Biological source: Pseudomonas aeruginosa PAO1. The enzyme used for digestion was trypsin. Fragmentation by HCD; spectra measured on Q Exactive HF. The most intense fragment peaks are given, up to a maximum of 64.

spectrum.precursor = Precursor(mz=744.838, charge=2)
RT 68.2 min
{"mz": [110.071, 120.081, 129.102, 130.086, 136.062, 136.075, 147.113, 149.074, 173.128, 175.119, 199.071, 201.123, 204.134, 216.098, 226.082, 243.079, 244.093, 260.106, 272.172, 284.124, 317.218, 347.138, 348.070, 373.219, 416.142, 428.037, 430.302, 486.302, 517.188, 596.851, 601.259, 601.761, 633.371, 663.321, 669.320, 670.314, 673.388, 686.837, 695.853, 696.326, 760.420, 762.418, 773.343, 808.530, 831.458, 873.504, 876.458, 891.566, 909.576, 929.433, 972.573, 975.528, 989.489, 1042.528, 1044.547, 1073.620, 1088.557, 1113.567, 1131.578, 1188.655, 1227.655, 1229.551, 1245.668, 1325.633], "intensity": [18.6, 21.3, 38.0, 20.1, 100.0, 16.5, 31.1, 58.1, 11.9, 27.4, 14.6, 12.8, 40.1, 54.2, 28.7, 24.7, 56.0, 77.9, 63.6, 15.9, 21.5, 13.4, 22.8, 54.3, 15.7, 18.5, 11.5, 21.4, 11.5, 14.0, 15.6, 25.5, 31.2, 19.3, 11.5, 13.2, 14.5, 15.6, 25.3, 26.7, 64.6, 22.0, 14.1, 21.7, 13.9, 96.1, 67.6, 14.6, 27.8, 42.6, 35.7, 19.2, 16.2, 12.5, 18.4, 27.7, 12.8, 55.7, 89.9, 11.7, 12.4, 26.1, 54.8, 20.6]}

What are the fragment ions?
- y(10)-H3PO4, 1131.578
- b(2), 260.106
- y(7), 876.458
- y(2), 272.172
- y(3), 373.219
- y(5), 633.371
- y(1), 175.119
- y(10), 1229.551
- b(2)-NH3, 243.079
- y(6), 762.418
- y(4), 486.302
- imm. F, 120.081
- y(8), 975.528
- y(9)-H3PO4, 1044.547
- b(3), 347.138

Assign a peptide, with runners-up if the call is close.
MQSS[Phospho]VNEFLTPR, 0.98
Likely also present: NEGDTVLSNELLGK/2 at m/z 744.88, with y(1) 147.113, y(2) 204.134, b(2) 244.093, y(3) 317.218, b(4) 416.142, y(4) 430.302, b(5) 517.188, y(6) 673.388, y(7) 760.420, y(8) 873.504, y(9) 972.573, y(10) 1073.620, y(12) 1245.668